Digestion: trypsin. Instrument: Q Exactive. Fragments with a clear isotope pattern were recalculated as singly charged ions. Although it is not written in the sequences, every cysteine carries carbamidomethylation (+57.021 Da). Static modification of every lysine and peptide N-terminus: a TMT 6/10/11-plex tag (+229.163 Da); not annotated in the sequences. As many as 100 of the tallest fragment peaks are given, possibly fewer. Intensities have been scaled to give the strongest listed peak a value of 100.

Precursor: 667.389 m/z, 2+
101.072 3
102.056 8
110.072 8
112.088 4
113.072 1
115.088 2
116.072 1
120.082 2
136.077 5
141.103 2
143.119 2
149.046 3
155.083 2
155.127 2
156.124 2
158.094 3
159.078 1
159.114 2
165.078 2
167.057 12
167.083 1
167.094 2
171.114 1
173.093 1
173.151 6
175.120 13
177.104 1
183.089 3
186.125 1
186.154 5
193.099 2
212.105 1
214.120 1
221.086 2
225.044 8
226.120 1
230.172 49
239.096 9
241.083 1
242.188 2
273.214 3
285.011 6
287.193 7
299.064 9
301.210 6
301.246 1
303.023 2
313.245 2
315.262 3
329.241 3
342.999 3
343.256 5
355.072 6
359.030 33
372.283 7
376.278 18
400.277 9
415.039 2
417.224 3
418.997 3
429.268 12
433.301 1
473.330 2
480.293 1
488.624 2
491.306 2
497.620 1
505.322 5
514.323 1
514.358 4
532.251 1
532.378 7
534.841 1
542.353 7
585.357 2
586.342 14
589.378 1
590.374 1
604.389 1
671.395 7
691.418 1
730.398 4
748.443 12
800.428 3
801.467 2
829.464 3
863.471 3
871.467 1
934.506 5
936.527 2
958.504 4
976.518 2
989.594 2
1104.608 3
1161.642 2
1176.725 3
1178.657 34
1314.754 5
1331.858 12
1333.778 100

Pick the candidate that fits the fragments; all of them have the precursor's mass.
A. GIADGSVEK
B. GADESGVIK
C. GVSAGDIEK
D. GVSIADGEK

A, peptide GIADGSVEK. Matched fragment ions of the b and y series: 13 for A, 3 for B, 5 for C and 5 for D.

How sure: very strong, 99%
What each peak is: y1 376.278; y2 505.322; y3 604.389; y4 691.418; y5 748.443; y6 863.471; y7 934.506; b1 287.193; b2 400.277; b4 586.342; b6 730.398; b7 829.464; b8 958.504; a2 372.283; a7 801.467; precursor 1333.778; imm. E 102.056; whole tag 230.172